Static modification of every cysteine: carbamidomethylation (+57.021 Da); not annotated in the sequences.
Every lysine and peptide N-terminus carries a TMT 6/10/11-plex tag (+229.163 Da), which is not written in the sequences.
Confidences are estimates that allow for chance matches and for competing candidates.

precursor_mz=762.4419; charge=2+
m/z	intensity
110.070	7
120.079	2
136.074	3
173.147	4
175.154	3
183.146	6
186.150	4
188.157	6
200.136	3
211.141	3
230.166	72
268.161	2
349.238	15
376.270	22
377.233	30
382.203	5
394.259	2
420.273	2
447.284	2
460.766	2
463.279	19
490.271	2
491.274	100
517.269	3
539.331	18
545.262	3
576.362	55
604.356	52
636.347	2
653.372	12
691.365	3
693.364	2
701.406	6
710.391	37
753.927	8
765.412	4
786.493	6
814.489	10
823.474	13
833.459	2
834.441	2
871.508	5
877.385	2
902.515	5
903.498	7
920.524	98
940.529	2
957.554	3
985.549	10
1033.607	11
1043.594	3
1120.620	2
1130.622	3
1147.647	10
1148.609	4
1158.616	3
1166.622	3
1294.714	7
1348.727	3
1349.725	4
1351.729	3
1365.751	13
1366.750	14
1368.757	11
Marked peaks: 376.27 (y1 +K), 539.33 (y2 +Y), 653.37 (y3 +N), 710.39 (y4 +G), 823.47 (y5 +L), 920.52 (y6 +P), 460.77 (y6++), 1033.61 (y7 +L), 1147.65 (y8 +N), 377.23 (b1 +F), 491.27 (b2 +N), 604.36 (b3 +L), 701.41 (b4 +P), 814.49 (b5 +L), 871.51 (b6 +G), 985.55 (b7 +N), 1148.61 (b8 +Y), 636.35 (y3-NH3), 693.36 (y4-NH3), 903.50 (y6-NH3), 349.24 (a1), 463.28 (a2), 576.36 (a3), 786.49 (a5), 957.55 (a7), 1120.62 (a8), 753.93 (precursor-NH3++), 183.15 (int. LP-CO), 211.14 (int. LP), 268.16 (int. PLG), 382.20 (int. PLGN), 545.26 (int. PLGNY), 120.08 (imm. F), 136.07 (imm. Y), 230.17 (whole tag)
Candidate: FNLPLGNYK, 99%
Error: -14.5 ppm; Intensity explained: 84%; Backbone bonds with an ion: 8 of 8; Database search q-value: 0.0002; From protein: Fibroblast growth factor 1 (Fgf1, P61148); Species: Mus musculus; Order not fixed by the main ion series: none

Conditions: The sample was sourced from Mus musculus. Sample details: run type: fraction series; material: striatum; mixed conditions: vehicle + L-dopa and sitagliptin + L-dopa; fraction: fraction 05. The enzyme used for digestion was trypsin. Instrument: Orbitrap Exploris 240; fragmentation: HCD.